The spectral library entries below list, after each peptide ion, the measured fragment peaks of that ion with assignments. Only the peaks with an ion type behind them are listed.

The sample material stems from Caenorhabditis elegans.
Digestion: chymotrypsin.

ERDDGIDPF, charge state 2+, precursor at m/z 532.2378
120.080; 37 <imm. F> / 166.086; 24 <y_1> / 263.139; 94 <y_2> / 378.166; 9 <y_3> / 516.205; 18 <b_4>
573.227; 24 <b_5> / 686.311; 15 <b_6> / 783.327; 12 <b_7-H2O> / 801.337; 100 <b_7>
Est. probability: 99%

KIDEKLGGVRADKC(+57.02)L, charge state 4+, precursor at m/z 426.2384
224.175; 10 <b_2-H2O> / 274.122; 12 <y_2-H2O> / 292.132; 28 <y_2> / 329.218; 6 <a_3> / 339.202; 7 <b_3-H2O>
340.187; 28 <b_3-NH3> / 357.213; 14 <b_3> / 370.219; 6 <int. GGVR> / 458.261; 6 <a_4> / 459.746; 6 <y_8++>
468.245; 12 <b_4-H2O> / 471.267; 6 <int. RADK> / 486.256; 21 <b_4> / 614.352; 9 <b_5> / 762.392; 6 <y_6>
957.494; 27 <y_9-H2O> / 975.505; 100 <y_9> / 1088.590; 43 <y_10> / 1460.754; 10 <y_13>
Est. probability: 99%

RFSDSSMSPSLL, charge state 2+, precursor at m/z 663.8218
120.081; 6 <imm. F> / 132.102; 5 <y_1> / 157.097; 11 <int. SP-CO> / 167.081; 23 <int. SP-H2O> / 173.129; 7 <int. SL-CO>
185.092; 15 <int. SP> / 201.123; 12 <int. SL> / 219.080; 5 <int. SM> / 245.186; 22 <y_2> / 254.114; 18 <int. SPS-H2O>
272.124; 8 <int. SPS> / 280.165; 15 <int. PSL-H2O> / 298.177; 9 <int. PSL> / 429.272; 26 <y_4> / 440.685; 9 <b_8-H2O++>
489.211; 9 <b_4-NH3> / 498.218; 4 <b_9++> / 506.236; 29 <b_4> / 516.301; 4 <y_5> / 532.728; 6 <b_10-H2O++>
593.265; 5 <b_5> / 680.301; 30 <b_6> / 783.348; 28 <a_7> / 811.341; 59 <b_7> / 870.379; 59 <a_8>
880.364; 40 <b_8-H2O> / 898.373; 100 <b_8> / 1054.464; 28 <a_10> / 1064.447; 98 <b_10-H2O> / 1082.457; 56 <b_10>
1167.551; 11 <a_11> / 1195.545; 8 <b_11>
Est. probability: 99%

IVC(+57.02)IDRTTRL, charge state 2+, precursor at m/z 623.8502
133.043; 3 <imm. C(cam)> / 185.165; 13 <a_2> / 213.160; 4 <b_2> / 260.107; 1 <int. VC(+57.02)> / 373.191; 4 <b_3>
389.150; 1 <int. C(+57.02)ID> / 490.299; 2 <y_4> / 629.374; 1 <y_5-NH3> / 646.400; 14 <y_5> / 744.401; 7 <y_6-NH3>
857.485; 5 <y_7-NH3> / 959.496; 2 <b_8> / 1017.514; 19 <y_8-NH3> / 1034.541; 3 <y_8> / 1098.577; 1 <b_9-NH3>
1115.602; 5 <b_9> / 1116.582; 4 <y_9-NH3> / 1133.610; 100 <y_9>
Est. probability: 99%

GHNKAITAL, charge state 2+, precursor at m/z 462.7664
110.071; 17 <imm. H> / 132.102; 51 <y_1> / 145.097; 37 <int. TA-CO> / 155.082; 7 <int. TA-H2O> / 167.093; 35 <a_2>
173.092; 41 <int. TA> / 185.129; 12 <y_2-H2O> / 195.088; 100 <b_2> / 203.139; 42 <y_2> / 243.146; 14 <int. NK>
245.630; 7 <b_5-H2O++> / 286.177; 7 <y_3-H2O> / 291.121; 15 <b_3-H2O> / 304.188; 6 <y_3> / 309.131; 25 <b_3>
314.183; 17 <int. NKA> / 361.702; 7 <b_7++> / 397.220; 12 <b_8++> / 427.267; 9 <int. NKAI> / 437.226; 20 <b_4>
480.268; 7 <a_5> / 490.252; 37 <b_5-H2O> / 508.263; 57 <b_5> / 593.352; 40 <a_6> / 621.347; 21 <b_6>
694.400; 17 <a_7> / 704.385; 16 <b_7-H2O> / 722.395; 7 <b_7>
Est. probability: 99%

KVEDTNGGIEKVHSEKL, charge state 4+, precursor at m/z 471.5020
189.087; 9 <int. DT-CO> / 199.072; 10 <int. DT-H2O> / 210.160; 8 <b_2-H2O> / 217.082; 12 <int. DT> / 225.099; 14 <int. HS>
228.135; 8 <int. GGI> / 228.171; 13 <b_2> / 240.135; 51 <int. EK-H2O> / 258.145; 11 <int. EK> / 260.198; 40 <y_2>
327.167; 9 <int. SEK-H2O> / 339.203; 18 <b_3-H2O> / 345.178; 8 <int. SEK> / 354.142; 11 <int. HSE> / 357.214; 34 <b_3>
389.240; 9 <y_3> / 454.231; 28 <b_4-H2O> / 482.237; 20 <int. HSEK> / 494.273; 12 <int. EKVH> / 541.815; 11 <y_9++>
555.279; 43 <b_5-H2O> / 595.322; 15 <y_5-H2O> / 613.332; 63 <y_5> / 712.400; 33 <y_6> / 784.350; 29 <b_8-NH3>
840.495; 38 <y_7> / 951.531; 100 <y_8-H2O> / 969.538; 72 <y_8> / 1139.645; 20 <y_10> / 1196.667; 33 <y_11>
1293.684; 13 <y_12-NH3> / 1394.731; 8 <y_13-NH3>
Est. probability: 99%